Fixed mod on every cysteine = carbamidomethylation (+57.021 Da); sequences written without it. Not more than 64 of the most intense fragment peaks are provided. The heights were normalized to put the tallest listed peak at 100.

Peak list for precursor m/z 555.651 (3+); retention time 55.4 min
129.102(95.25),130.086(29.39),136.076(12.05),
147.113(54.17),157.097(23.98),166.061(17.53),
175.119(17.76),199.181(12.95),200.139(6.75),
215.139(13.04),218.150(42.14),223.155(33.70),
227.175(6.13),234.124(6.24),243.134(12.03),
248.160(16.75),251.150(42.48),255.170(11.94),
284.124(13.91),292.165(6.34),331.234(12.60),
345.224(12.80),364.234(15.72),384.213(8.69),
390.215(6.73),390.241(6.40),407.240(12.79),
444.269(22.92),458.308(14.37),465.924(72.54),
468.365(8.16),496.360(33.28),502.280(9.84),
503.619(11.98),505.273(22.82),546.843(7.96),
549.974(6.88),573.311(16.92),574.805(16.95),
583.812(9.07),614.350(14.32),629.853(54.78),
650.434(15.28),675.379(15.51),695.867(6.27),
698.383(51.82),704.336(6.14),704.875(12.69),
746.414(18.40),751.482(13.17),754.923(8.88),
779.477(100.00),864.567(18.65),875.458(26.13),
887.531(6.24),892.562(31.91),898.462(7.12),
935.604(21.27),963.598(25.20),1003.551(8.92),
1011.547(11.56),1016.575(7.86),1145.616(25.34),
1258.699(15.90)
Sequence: (carb)-LLHIEELRELQTK, 99%
PTMs: carbamylation on the N-terminus | Theoretical neutral mass: 1663.9257 Da | Matched intensity: 43% | From protein: RNA transcription, translation and transport factor protein (RTRAF, Q9Y224) | Residues: 206-218 | Taxon: Homo sapiens | Order taken from the database: L7-Q11
Explained peaks:
129.102(95.25) [a1+],130.086(29.39) [y1-NH3+],136.076(12.05) [?],
147.113(54.17) [y1+],157.097(23.98) [b1+],166.061(17.53) [?],
175.119(17.76) [?],199.181(12.95) [?],200.139(6.75) [?],
215.139(13.04) [?],218.150(42.14) [?],223.155(33.70) [?],
227.175(6.13) [?],234.124(6.24) [?],243.134(12.03) [?],
248.160(16.75) [y2+],251.150(42.48) [?],255.170(11.94) [?],
284.124(13.91) [?],292.165(6.34) [?],331.234(12.60) [?],
345.224(12.80) [?],364.234(15.72) [int(LHI)],384.213(8.69) [?],
390.215(6.73) [?],390.241(6.40) [?],407.240(12.79) [b3+],
444.269(22.92) [y7++],458.308(14.37) [?],465.924(72.54) [y11+++],
468.365(8.16) [?],496.360(33.28) [?],502.280(9.84) [?],
503.619(11.98) [y12+++],505.273(22.82) [?],546.843(7.96) [?],
549.974(6.88) [prec-NH3+++],573.311(16.92) [y9++],574.805(16.95) [?],
583.812(9.07) [?],614.350(14.32) [?],629.853(54.78) [y10++],
650.434(15.28) [?],675.379(15.51) [?],695.867(6.27) [?],
698.383(51.82) [y11++],704.336(6.14) [?],704.875(12.69) [?],
746.414(18.40) [y12-NH3++],751.482(13.17) [?],754.923(8.88) [y12++],
779.477(100.00) [?],864.567(18.65) [?],875.458(26.13) [?],
887.531(6.24) [y7+],892.562(31.91) [?],898.462(7.12) [?],
935.604(21.27) [?],963.598(25.20) [?],1003.551(8.92) [?],
1011.547(11.56) [?],1016.575(7.86) [y8+],1145.616(25.34) [y9+],
1258.699(15.90) [y10+]

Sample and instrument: The biological material was derived from Homo sapiens. Sample conditions: clinical group: histologically normal; time: adult; material: natural killer cells; extract: basic reversed-phase peptide fractionation; method: basic reversed-phase fractionation, LTQ Orbitrap Elite; fraction: 16. Protease for the digest: trypsin. Fragmentation used: HCD.